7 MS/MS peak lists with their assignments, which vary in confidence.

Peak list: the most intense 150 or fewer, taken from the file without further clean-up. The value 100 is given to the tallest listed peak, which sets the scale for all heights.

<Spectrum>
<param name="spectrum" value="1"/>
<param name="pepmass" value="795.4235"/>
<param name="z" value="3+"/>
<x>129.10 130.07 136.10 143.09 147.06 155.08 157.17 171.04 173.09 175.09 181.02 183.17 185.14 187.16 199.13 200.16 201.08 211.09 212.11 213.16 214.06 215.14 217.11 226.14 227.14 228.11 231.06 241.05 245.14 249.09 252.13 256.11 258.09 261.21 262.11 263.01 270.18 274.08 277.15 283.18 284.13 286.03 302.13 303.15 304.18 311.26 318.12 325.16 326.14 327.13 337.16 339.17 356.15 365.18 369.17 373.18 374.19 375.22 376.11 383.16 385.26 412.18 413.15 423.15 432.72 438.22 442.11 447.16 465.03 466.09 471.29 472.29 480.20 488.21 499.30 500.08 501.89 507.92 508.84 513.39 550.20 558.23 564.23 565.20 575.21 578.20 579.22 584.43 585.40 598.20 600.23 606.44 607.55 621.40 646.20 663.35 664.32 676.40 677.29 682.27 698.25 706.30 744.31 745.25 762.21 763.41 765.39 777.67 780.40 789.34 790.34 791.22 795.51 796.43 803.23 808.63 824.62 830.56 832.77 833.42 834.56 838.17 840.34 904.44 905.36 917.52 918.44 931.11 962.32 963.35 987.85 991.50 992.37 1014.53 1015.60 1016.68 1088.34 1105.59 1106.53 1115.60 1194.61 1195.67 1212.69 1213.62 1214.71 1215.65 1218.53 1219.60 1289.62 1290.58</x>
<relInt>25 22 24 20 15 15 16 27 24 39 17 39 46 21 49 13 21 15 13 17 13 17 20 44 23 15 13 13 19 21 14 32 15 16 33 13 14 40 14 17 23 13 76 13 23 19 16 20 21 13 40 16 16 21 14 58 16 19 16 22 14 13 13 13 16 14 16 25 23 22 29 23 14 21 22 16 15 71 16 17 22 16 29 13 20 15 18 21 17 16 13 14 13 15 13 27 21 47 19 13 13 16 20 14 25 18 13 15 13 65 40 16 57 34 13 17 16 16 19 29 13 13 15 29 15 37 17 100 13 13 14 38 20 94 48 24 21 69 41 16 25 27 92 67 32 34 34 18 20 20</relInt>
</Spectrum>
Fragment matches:
y1 +R 175.09
y4 +TVL 488.21
y6 +TS 676.40
y8 +QL 917.52
y9 +P 1014.53
y9 2+ 507.92
y10 +T 1115.60
y11 +P 1212.69
y12 2+ +L 663.35
b2 +TD 217.11
b3 +T 318.12
b5 +M[+15.9949]I 578.20
b6 +Q 706.30
b8 +TP 904.44
y2-H2O 270.18
y4-NH3 471.29
b4-H2O 447.16
y6 isotope 677.29
b8 isotope 905.36
y8 isotope 918.44
y9 isotope 1015.60
y11 isotope 1213.62
Assignment: TDTM[+15.9949]IQTPGPLPTPQLTSTVLR via the M+1 peak - confident
Elemental formula: C103H175N27O35S
Measured neutral mass: 2383.249 Da (M+1 peak)

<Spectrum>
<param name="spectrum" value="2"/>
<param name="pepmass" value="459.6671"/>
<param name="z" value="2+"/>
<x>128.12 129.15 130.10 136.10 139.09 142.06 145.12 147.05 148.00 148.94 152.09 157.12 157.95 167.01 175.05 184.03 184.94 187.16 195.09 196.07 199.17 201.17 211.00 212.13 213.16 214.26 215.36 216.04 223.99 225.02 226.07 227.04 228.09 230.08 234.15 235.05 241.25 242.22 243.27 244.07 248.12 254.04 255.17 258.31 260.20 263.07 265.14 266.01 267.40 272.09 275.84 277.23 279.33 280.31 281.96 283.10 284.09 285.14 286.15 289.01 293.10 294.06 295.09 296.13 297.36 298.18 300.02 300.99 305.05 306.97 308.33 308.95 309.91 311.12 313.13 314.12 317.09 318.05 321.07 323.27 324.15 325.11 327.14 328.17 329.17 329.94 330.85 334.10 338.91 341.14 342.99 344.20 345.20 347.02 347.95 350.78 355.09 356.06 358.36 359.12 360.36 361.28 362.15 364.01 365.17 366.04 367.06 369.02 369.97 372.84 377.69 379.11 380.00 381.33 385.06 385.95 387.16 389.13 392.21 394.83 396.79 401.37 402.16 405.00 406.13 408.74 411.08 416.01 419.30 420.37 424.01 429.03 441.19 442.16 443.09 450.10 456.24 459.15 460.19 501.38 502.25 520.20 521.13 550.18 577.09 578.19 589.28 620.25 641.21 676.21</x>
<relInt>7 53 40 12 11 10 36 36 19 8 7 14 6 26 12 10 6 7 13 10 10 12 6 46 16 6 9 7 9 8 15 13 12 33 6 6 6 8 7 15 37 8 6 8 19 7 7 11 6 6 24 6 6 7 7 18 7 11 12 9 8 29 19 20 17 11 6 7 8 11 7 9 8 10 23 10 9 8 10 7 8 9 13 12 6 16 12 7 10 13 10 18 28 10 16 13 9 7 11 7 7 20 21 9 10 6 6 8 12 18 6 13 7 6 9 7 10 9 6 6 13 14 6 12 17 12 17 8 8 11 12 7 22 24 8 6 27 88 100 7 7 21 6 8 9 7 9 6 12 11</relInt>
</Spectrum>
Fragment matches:
y1 +K 147.05
y2 +M[+15.9949] 294.06
y4 +PE 520.20
y5 2+ +S[+79.9663] 344.20
b2 +SG 145.12
y6-H3PO4 676.21
p-H3PO4 2+ 411.08
y4 isotope 521.13
Assignment: SGSS[+79.9663]PEM[+15.9949]K - fairly confident; else SGS[+79.9663]SPEM[+15.9949]K - doubtful
Elemental formula: C32H56N9O18PS
Error: -0.6 ppm
Measured neutral mass: 917.320 Da

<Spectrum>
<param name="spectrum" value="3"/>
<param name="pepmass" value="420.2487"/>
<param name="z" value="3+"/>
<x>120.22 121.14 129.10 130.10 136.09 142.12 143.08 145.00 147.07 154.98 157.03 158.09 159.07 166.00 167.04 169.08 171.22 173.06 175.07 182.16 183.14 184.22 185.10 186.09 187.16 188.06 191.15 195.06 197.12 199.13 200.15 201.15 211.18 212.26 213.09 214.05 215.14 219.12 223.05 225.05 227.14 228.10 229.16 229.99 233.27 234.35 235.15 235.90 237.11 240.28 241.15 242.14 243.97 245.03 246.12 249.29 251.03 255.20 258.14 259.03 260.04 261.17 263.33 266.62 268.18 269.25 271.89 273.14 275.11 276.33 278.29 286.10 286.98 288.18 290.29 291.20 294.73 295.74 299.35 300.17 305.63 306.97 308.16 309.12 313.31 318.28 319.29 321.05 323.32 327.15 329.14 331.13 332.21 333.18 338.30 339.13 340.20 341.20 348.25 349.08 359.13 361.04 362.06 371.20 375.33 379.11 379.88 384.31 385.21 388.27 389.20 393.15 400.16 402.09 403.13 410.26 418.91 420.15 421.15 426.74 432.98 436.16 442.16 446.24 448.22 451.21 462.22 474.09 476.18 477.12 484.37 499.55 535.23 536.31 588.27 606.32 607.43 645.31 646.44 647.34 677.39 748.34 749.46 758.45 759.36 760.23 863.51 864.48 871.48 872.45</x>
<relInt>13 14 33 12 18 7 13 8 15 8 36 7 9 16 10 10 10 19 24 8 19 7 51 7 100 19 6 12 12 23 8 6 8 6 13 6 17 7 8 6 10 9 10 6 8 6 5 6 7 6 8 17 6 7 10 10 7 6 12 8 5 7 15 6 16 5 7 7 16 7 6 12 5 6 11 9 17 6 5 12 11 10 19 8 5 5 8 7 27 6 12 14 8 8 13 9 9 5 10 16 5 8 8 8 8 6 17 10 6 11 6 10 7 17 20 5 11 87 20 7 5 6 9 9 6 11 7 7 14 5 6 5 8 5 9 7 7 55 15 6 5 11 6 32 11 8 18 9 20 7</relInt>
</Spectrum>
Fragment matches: none made
Assignment: no reliable match
Measured neutral mass: 1257.724 Da

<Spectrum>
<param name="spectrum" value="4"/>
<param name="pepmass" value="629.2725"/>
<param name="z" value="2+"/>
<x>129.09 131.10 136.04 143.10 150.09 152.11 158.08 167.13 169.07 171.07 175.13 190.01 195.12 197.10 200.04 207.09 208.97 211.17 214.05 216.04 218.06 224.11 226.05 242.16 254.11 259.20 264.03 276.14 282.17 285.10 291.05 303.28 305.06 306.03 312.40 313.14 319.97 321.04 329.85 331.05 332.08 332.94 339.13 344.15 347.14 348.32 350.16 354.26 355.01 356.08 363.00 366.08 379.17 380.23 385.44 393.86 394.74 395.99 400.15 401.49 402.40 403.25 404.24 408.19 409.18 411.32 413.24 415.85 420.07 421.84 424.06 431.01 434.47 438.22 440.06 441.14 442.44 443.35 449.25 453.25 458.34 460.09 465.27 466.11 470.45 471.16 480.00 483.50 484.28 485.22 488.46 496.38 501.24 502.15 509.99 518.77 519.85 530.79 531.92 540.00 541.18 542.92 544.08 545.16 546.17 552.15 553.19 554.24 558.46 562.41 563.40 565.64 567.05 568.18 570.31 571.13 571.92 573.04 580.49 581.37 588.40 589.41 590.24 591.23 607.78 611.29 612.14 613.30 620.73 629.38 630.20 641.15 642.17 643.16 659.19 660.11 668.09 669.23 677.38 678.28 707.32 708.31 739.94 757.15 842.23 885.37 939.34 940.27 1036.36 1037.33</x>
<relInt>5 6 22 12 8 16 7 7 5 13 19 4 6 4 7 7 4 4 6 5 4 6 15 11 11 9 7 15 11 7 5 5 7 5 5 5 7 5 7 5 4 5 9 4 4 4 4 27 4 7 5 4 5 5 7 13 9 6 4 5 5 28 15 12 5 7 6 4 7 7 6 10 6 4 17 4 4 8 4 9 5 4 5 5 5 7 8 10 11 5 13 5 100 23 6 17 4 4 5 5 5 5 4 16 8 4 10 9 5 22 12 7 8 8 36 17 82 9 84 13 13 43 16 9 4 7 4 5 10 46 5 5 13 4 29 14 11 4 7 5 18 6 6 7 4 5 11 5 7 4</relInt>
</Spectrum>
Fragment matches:
y1 +R 175.13
y2 +T 276.14
y3 +A 347.14
y4 +G 404.24
y5 +P 501.24
y7 2+ +HS[+79.9663] 403.25
b2 +[-17.0265]-QG 169.07
b3 +L 282.17
b4 +G 339.13
b5 +N 453.25
b7 +HS[+79.9663] 757.15
y1-NH3 158.08
y5-NH3 484.28
y6-H3PO4 570.31
y7-H3PO4 707.32
b2-NH3 152.11
b7-H3PO4 659.19
a3 254.11
p-H3PO4 2+ 580.49
y5 isotope 502.15
y6-H3PO4 isotope 571.13
b7-H3PO4 isotope 660.11
y7-H3PO4 isotope 708.31
Assignment: [-17.0265]-QGLGNHS[+79.9663]PGATR - confident
Elemental formula: C48H77N18O20P
Error: +0.4 ppm
Measured neutral mass: 1256.530 Da

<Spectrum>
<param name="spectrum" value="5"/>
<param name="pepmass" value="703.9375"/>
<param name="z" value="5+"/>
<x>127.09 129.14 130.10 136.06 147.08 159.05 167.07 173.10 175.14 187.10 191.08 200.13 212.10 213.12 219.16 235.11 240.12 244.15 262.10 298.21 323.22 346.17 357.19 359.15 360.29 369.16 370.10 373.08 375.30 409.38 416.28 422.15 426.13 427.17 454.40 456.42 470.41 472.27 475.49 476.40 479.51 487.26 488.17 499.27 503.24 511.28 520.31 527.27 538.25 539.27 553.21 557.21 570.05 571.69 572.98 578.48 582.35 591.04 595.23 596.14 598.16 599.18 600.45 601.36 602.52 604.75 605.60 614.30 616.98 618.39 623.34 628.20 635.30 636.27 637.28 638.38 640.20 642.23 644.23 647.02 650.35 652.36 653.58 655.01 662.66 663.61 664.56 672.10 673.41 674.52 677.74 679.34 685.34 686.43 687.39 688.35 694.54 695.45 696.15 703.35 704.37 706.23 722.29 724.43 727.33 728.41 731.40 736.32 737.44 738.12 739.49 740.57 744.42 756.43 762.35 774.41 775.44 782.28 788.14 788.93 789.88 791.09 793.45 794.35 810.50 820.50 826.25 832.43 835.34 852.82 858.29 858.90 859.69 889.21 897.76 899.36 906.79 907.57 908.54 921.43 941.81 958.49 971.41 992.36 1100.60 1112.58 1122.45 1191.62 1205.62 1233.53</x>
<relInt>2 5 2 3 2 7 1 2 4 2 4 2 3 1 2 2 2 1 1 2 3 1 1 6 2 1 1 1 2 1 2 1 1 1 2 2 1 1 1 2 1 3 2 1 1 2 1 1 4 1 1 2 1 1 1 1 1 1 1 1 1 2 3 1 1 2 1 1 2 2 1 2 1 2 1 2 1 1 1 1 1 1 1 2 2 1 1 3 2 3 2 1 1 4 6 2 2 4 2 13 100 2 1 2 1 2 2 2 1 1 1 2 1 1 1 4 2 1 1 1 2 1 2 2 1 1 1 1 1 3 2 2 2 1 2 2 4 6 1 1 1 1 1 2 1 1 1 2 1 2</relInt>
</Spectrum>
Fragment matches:
y1 +R 175.14
y3 +IQ 416.28
y4 +A 487.26
y5 +I 600.45
y6 +S 687.39
y7 +S 774.41
y10 +SNH 1112.58
y13 2+ +HTE 740.57
y14 2+ +V 789.88
y15 2+ +H 858.29
y16 2+ +P 906.79
b6 628.20
y5-H2O 582.35
a2 191.08
Imm-Y 136.06
Imm-W 159.05
y6 isotope 688.35
y7 isotope 775.44
Assignment: M[+15.9949]APPQSQWPNYEEKPHVHTESNHSSIAIQR via the M+1 peak - fairly confident; else M[+15.9949]APPQSQWPNYEEKPHVHTESN[+0.9840]HSSIAIQR - doubtful
Elemental formula: C152H228N46O49S
Measured neutral mass: 3514.651 Da (M+1 peak)

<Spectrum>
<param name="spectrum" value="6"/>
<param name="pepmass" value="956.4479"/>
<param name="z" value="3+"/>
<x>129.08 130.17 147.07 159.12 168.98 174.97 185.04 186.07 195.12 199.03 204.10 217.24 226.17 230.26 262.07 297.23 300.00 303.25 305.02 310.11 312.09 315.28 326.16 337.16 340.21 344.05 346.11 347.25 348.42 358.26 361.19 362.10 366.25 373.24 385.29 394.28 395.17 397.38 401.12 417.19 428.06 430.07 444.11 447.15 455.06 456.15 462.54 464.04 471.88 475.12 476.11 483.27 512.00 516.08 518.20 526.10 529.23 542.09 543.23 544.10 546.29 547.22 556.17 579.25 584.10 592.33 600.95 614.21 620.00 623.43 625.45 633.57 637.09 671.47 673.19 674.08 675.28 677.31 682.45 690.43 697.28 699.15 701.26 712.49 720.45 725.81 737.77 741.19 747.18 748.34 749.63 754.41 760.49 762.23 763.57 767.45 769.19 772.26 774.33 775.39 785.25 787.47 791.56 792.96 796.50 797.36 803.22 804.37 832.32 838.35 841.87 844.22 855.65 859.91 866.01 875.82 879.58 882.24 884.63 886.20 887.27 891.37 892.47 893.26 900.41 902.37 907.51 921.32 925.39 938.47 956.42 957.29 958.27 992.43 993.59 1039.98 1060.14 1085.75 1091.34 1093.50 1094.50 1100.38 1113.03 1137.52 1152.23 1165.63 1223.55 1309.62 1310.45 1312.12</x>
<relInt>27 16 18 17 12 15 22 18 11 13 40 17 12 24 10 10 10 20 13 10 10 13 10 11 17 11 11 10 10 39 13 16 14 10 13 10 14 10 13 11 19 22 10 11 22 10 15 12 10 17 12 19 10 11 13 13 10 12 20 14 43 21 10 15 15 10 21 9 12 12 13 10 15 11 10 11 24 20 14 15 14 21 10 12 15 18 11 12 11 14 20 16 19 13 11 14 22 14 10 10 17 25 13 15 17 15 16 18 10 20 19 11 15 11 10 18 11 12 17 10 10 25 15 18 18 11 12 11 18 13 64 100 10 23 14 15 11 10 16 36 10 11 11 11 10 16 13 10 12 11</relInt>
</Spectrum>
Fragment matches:
y1 +K 147.07
y2 +G 204.10
y3 +V 303.25
y5 +GD 475.12
y6 +A 546.29
y7 +E 675.28
y8 +E 804.37
y9 +S 891.37
y10 +T 992.43
y11 +T 1093.50
y13 +SE 1309.62
b3 +TKQ 358.26
b7 787.47
b7 2+ 394.28
b8 +I 900.41
y1-H2O 129.08
y6-NH3 529.23
y9 isotope 892.47
y10 isotope 993.59
y11 isotope 1094.50
Assignment: TKQPANM[+15.9949]ILETGQESETTSEEAGDVGK via the M+1 peak - confident
Elemental formula: C116H192N32O50S
Measured neutral mass: 2866.322 Da (M+1 peak)

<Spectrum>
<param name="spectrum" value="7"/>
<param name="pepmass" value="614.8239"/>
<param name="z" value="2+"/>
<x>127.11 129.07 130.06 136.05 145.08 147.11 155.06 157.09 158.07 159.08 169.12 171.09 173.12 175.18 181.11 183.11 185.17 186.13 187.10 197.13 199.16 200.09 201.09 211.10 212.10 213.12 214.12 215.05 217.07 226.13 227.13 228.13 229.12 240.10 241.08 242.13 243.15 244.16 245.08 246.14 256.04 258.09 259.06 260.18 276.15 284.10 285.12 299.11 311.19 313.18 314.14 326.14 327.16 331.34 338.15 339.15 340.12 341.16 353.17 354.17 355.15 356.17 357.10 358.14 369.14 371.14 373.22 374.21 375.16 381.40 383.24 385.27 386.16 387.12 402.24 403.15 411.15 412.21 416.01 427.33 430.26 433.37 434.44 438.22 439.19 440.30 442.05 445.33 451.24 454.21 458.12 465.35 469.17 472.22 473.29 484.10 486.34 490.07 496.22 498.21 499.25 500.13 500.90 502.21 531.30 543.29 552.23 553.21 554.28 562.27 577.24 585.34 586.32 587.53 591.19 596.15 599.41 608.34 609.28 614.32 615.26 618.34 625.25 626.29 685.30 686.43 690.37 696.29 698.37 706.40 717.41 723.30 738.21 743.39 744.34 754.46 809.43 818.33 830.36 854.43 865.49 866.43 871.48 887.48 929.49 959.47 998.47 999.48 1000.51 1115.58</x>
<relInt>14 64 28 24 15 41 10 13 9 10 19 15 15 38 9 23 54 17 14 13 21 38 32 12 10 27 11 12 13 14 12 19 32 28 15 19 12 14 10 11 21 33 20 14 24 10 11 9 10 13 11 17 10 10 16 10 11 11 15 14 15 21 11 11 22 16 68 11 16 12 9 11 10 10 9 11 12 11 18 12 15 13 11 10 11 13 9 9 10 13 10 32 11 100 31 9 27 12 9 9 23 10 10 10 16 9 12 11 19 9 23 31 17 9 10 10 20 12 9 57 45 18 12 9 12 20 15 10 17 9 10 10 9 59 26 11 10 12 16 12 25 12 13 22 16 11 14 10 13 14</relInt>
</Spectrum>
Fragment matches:
y1 +K 147.11
y2 +E 276.15
y3 +P 373.22
y4 +L 486.34
y7 +ESQ 830.36
y8 +V 929.49
y8 2+ 465.35
b1 +[+42.0106]-K 171.09
b6 743.39
y1-H2O 129.07
y2-H2O 258.09
y3-H2O 355.15
y3-NH3 356.17
a3 371.14
y3 isotope 374.21
b6 isotope 744.34
Assignment: [+42.0106]-KEVESQLPEK - leaning; else K[+42.0106]EVESQLPEK - doubtful
Measured neutral mass: 1227.633 Da

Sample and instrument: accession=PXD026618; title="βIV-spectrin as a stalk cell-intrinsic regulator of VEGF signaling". Sample from Mus musculus. The instrument in this experiment was Orbitrap Fusion Lumos. Fragment m/z values are accurate only to about 0.5.